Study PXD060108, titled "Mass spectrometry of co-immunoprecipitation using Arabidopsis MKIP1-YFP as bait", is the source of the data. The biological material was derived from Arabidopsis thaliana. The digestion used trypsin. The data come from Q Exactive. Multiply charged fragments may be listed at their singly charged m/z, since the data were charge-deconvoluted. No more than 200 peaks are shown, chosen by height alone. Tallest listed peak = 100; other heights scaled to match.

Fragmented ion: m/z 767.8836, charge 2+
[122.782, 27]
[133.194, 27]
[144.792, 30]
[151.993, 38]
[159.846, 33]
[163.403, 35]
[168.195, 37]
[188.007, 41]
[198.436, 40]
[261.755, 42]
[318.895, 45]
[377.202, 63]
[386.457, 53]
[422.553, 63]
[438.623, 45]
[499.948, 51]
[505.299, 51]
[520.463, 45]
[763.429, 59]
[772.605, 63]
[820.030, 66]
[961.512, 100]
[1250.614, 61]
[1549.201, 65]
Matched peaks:
| m/z | ion |
|---|---|
| 377.202 | y3 |
| 505.299 | y4 |
| 961.512 | y8 |
| 1250.614 | y11 |
Proposed sequence: AAAASSDVEEVKTEK - very likely, 90%
Modifications: none
Formula: C63H107N17O27
Intensity explained: 23%
Cleavages seen: 4 of 14
Observed mass: 1533.753 Da
Stretches of unproven order: S5-D7, V8-V11, T13-K15